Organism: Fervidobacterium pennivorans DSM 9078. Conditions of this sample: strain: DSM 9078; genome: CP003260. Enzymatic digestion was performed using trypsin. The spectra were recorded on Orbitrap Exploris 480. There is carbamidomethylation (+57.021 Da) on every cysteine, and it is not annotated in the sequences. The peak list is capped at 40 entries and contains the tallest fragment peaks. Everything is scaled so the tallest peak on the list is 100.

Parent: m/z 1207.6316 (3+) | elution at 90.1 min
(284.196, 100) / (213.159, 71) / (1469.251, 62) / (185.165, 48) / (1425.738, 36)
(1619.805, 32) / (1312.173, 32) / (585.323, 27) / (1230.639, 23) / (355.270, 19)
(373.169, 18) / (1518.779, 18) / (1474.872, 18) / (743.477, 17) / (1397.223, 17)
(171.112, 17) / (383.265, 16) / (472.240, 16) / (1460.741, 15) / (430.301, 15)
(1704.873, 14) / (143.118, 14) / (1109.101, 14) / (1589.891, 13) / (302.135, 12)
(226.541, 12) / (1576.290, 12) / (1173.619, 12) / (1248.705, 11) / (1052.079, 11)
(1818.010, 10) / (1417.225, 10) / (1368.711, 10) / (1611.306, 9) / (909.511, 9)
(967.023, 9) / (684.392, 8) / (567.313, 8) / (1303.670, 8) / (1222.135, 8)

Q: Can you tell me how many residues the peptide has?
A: The peptide is 34 residues long.

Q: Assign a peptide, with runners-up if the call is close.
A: IVAVSDVSGGLYNENGLDIDDLIAYRDANKGLIK
Confidence: 99%
Runners-up: none

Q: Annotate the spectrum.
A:
| m/z | ion |
|---|---|
| 143.118 | internal VA-CO |
| 171.112 | internal VA |
| 185.165 | a2+ |
| 213.159 | b2+ |
| 284.196 | b3+ |
| 302.135 | internal VSD |
| 355.270 | y3-H2O+ |
| 373.169 | internal AVSD |
| 383.265 | b4+ |
| 430.301 | y4+ |
| 567.313 | b6-H2O+ |
| 585.323 | b6+ |
| 684.392 | b7+ |
| 743.477 | y7+ |
| 909.511 | y16++ |
| 967.023 | y17++ |
| 1052.079 | y19++ |
| 1109.101 | y20++ |
| 1173.619 | y21++ |
| 1222.135 | y22-NH3++ |
| 1230.639 | y22++ |
| 1248.705 | y11+ |
| 1312.173 | y23++ |
| 1368.711 | y24++ |
| 1397.223 | y25++ |
| 1417.225 | y26-NH3++ |
| 1425.738 | y26++ |
| 1460.741 | y27-NH3++ |
| 1469.251 | y27++ |
| 1474.872 | y13+ |
| 1518.779 | y28++ |
| 1576.290 | y29++ |
| 1589.891 | y14+ |
| 1611.306 | y30-NH3++ |
| 1619.805 | y30++ |
| 1704.873 | y32++ |
| 1818.010 | y16+ |